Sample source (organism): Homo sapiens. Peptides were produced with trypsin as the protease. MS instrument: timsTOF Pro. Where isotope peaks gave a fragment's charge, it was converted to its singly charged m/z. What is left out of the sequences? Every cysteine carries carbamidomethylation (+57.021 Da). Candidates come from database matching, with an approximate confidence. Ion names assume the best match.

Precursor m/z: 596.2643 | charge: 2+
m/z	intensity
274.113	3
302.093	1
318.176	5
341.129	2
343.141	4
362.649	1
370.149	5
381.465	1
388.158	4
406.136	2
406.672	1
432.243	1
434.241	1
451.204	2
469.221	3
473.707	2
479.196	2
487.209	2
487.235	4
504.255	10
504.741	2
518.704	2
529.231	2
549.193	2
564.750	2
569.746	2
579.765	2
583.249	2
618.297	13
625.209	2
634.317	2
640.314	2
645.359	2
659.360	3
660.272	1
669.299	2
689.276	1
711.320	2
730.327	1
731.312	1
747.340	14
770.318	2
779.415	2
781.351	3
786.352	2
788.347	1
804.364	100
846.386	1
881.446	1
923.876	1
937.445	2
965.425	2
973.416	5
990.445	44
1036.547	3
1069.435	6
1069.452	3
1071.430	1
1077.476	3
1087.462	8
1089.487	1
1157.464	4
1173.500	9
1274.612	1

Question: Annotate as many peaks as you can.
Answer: 318.176: y3 +GNK; 504.255: y4 +W; 618.297: y5 +N; 747.340: y6 +E; 804.364: y7 +G; 990.445: y8 +W; 1077.476: y9 +S; 388.158: b3 +NSW; 487.235: y4-NH3; 786.352: y7-H2O; 973.416: y8-NH3; 487.209: y8-NH3(2+); 370.149: b3-H2O

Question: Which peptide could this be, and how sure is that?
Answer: NSWGENWGNK
Confidence: 99%
Other possibilities: nothing close

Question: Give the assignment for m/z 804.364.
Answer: Ion y7 is the peak at m/z 804.364: the last 7 residues (GENWGNK), charge 1+.